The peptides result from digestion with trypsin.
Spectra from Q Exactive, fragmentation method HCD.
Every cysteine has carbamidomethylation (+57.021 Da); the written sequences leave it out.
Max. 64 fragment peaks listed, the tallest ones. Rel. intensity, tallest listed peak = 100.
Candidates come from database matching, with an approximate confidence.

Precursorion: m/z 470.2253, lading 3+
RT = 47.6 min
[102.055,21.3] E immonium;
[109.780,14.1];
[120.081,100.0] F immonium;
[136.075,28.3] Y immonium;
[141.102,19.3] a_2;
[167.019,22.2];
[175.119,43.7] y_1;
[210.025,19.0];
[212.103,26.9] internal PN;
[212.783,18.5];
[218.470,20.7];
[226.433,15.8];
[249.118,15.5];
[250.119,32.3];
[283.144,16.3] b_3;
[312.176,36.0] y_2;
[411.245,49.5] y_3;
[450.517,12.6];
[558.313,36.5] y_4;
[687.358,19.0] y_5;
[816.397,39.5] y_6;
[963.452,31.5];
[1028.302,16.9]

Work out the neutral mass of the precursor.
The neutral mass is 1407.654 Da, from (m/z − 1.00728) × 3.

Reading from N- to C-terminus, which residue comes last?
R = arginine.

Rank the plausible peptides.
APNYFEEFVHR, very high

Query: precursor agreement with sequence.
Computed m/z 470.2263, giving -2.2 ppm error.

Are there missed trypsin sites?
Zero.

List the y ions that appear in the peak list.
y1, y2, y3, y4, y5 and y6.

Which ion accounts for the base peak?
The peak at m/z 120.081 is the ion F immonium, which here means the immonium ion of phenylalanine.